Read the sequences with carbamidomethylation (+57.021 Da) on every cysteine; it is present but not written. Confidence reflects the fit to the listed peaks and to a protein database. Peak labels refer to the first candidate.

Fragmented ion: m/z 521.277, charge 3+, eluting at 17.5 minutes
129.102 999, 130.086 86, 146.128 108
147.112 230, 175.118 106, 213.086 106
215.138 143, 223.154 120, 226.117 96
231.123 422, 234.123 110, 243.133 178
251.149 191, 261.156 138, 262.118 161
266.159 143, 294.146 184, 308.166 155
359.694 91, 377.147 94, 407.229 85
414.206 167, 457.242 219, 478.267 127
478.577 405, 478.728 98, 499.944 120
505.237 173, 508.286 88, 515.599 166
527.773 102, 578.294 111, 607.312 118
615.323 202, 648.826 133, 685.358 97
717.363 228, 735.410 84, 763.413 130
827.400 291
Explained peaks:
* 147.112 = y1 +K
* 294.146 = y2 +M[Oxidation]
* 407.229 = y3 +I
* 478.267 = y4 +A
* 615.323 = y5 +H
* 308.166 = y5++
* 827.400 = y7 +PD
* 414.206 = y7++
* 527.773 = y9++ +IN
* 648.826 = y11++ +LE
* 717.363 = y12++ +H
* 478.577 = y12+++
* 266.159 = b2 +KH
* 508.286 = b4 +LE
* 735.410 = b6 +IN
* 578.294 = b10++
* 129.102 = y1-H2O
* 130.086 = y1-NH3
* 231.123 = y4-NH3++
* 685.358 = y12-CH4SO++
* 359.694 = b6-NH3++
* 499.944 = prec-CH4SO+++
* 515.599 = prec-NH3+++
* 213.086 = int. PD
* 215.138 = int. LE-CO
* 223.154 = int. HL-CO
* 243.133 = int. LE
* 251.149 = int. HL
Sequences that fit: {"KHLEINPDHAIM[Oxidation]K": "99%"}
Theoretical neutral mass: 1560.8082 Da | Explained intensity: 78% | Bond coverage: 9 of 12 | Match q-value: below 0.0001 | Organism: Caenorhabditis elegans | Residues the ladder does not order: L3-E4, I5-N6, P7-D8

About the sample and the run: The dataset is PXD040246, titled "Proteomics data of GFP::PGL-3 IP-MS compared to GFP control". Organism of origin: Caenorhabditis elegans. Recorded for this sample: material: embryos; treatment: heat stress (26 °C); extract: GFP-Trap immunoprecipitation. Enzymatic digestion was performed using trypsin. Instrument: Orbitrap Exploris 480 (fragmentation by HCD).